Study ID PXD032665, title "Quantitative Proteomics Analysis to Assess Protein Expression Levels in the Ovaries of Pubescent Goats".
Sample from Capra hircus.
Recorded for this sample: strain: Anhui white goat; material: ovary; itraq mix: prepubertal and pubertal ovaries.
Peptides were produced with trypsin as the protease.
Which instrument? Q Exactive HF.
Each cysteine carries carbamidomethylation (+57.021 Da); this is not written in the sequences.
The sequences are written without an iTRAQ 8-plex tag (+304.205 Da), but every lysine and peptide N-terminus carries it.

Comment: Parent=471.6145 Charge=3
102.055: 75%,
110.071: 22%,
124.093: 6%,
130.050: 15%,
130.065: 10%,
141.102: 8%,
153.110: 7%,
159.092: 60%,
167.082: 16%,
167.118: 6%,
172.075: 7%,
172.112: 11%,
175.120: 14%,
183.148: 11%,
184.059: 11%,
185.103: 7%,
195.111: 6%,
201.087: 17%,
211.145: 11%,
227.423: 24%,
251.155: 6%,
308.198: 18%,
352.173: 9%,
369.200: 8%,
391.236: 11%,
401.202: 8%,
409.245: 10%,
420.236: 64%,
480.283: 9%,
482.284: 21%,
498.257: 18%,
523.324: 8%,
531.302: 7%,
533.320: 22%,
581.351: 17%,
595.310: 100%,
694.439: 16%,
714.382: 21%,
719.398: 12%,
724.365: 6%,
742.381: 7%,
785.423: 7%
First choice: DIWLVIHGR [confident, 99%]
Molecular formula: C59[13C]7H105N18[15N]O15
Monoisotopic mass: 1411.8243 Da
Mass error: -1.8 ppm
Share of listed intensity explained: 36%
Residues whose order the peaks leave open: H7-G8
Assigned peaks:
ion	m/z
immonium H	110.071
immonium W	159.092
y_1+	175.120
y_3++	185.103
y_3-NH3+	352.173
y_3+	369.200
b_1+	420.236
y_4+	482.284
b_2+	533.320
y_5+	581.351
y_6+	694.439
b_3+	719.398